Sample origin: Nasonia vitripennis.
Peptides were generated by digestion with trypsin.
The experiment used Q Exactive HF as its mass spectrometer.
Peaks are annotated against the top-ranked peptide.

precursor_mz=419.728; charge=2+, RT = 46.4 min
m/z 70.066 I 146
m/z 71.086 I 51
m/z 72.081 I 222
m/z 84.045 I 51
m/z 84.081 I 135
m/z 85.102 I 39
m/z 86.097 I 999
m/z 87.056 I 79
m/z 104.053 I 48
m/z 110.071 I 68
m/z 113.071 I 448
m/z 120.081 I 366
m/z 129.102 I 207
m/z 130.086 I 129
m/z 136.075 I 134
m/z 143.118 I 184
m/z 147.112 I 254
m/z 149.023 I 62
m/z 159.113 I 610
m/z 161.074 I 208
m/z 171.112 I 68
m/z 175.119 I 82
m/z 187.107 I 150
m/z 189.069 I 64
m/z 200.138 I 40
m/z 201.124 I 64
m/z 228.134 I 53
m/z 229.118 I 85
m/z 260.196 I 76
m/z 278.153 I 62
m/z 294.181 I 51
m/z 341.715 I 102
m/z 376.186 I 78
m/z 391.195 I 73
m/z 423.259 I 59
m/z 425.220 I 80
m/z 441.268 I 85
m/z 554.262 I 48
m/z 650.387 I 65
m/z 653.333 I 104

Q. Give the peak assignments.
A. 147.112 y1 +K, 260.196 y2 +L, 423.259 y3 +Y, 650.387 y5 +NL, 189.069 b2 +GM, 129.102 y1-H2O, 130.086 y1-NH3, 161.074 a2, 391.195 int NLY, 84.081 imm(K-NH3), 86.097 imm(L/I), 87.056 imm(N), 104.053 imm(M), 136.075 imm(Y)

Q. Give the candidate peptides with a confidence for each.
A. GMNLYLK, 99%

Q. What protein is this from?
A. Aminopeptidase (A0A7M7H8G4), residues 536 to 542; it is shared, with other genes numbering 1.